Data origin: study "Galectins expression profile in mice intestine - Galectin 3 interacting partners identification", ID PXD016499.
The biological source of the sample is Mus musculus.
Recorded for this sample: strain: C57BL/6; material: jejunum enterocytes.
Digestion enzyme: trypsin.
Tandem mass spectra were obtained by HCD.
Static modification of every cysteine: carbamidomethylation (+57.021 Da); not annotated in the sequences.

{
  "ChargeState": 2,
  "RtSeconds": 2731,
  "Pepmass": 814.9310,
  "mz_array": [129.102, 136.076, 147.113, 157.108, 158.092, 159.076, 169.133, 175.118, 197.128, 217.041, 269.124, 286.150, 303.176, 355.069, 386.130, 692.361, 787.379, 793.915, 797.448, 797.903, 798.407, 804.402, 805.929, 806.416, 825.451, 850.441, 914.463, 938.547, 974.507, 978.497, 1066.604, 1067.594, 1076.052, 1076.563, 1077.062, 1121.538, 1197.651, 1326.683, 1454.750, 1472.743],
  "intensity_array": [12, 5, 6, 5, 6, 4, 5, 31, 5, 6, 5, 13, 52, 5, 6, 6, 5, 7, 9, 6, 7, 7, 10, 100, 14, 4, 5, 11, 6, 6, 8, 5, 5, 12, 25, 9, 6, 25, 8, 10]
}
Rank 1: RELQQAVLQMEQR - secure, 99%
Explained intensity: 67% | Backbone bonds with an ion: 9 of 12 | Taxon: Mus musculus | Precursor neutral mass: 1627.847 Da
Peak annotations: 806.416 -> parent-NH3 2+, 303.176 -> y2, 175.118 -> y1, 1326.683 -> b11, 825.451 -> b7, 286.150 -> b2, 938.547 -> b8, 805.929 -> parent-H2O 2+, 1472.743 -> y12, 1454.750 -> b12, 1066.604 -> b9, 804.402 -> y6, 1197.651 -> b10, 974.507 -> y8, 158.092 -> y1-NH3, 157.108 -> y1-H2O, 269.124 -> b2-NH3, 787.379 -> y6-NH3